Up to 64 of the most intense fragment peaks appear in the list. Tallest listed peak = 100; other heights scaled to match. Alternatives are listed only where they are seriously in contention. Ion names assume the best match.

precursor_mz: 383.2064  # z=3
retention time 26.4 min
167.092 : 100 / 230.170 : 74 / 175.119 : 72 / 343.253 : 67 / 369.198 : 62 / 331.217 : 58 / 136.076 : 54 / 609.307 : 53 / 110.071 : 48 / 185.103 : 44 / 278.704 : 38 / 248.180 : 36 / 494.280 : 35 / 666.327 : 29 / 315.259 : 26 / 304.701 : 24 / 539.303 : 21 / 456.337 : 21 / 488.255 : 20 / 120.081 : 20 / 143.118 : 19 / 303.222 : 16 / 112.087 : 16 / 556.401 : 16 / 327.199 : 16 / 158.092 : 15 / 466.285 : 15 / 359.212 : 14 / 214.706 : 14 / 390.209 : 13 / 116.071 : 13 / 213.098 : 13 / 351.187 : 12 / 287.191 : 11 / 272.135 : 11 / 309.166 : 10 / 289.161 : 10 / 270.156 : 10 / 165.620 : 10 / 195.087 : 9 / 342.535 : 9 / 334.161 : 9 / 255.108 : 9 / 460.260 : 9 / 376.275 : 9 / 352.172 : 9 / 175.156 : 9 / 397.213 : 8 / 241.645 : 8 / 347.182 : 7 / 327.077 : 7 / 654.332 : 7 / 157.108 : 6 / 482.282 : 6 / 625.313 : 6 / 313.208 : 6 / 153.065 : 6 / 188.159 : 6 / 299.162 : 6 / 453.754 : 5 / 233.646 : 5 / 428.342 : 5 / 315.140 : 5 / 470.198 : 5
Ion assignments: {"y1 +R": 175.12, "y2 +H[Carbamidomethyl]": 369.20, "y2^2+": 185.10, "y3 +I": 482.28, "y3^2+": 241.65, "y4 +G": 539.30, "y4^2+": 270.16, "y5 +D": 654.33, "b1 +[TMT6plex]-T": 331.22, "b2 +Y": 494.28, "b3 +D": 609.31, "b4 +G": 666.33, "y1-18": 157.11, "y1-17": 158.09, "y2-18": 351.19, "y2-17": 352.17, "a1": 303.22, "a2": 466.29, "imm(H)": 110.07, "imm(R-17)": 112.09, "imm(Y)": 136.08, "whole tag": 230.17}
Sequence: [TMT6plex]-TYDGIH[Carbamidomethyl]R
Assignment confidence: very likely, 90%
Elemental formula: C47[13C]4H79N14[15N]O15; Calculated monoisotopic mass: 1146.5985 Da; Error: -0.9 ppm; Intensity explained: 50%; Backbone bonds with an ion: 6 of 6; Order not shown by the fragments: none

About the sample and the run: The protease used was trypsin.